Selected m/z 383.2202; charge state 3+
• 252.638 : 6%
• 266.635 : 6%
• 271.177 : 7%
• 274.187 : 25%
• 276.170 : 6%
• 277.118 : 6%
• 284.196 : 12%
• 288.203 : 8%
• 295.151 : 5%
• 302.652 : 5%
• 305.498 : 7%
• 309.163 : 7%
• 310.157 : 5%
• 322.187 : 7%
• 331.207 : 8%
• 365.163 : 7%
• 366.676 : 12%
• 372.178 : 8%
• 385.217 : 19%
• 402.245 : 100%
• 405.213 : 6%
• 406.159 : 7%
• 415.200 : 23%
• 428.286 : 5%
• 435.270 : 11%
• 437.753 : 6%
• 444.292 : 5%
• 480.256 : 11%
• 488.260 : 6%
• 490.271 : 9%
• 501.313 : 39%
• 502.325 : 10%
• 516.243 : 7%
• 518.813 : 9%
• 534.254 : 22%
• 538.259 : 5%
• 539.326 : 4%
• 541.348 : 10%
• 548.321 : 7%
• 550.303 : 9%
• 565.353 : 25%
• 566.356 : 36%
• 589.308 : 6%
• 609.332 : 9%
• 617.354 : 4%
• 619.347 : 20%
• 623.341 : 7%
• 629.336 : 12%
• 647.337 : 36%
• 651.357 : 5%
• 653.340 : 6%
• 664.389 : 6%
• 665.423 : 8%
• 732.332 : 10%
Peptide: KFEELVQVR
Match probability: 99%
Lower-ranked matches: none close
Mods: none
Formula: C52H86N14O15
Mass error: -0.8 ppm
Neutral mass: 1146.639 Da
Peak identities: 274.19 y2; 276.17 b2; 277.12 FE internal; 372.18 EEL internal; 385.22 y3-NH3; 402.25 y3; 405.21 b3; 406.16 FEE internal; 501.31 y4; 516.24 b4-H2O; 534.25 b4; 619.35 a5; 647.34 b5

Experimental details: Enzyme: trypsin. Fragmentation: HCD; instrument: Orbitrap Exploris 480.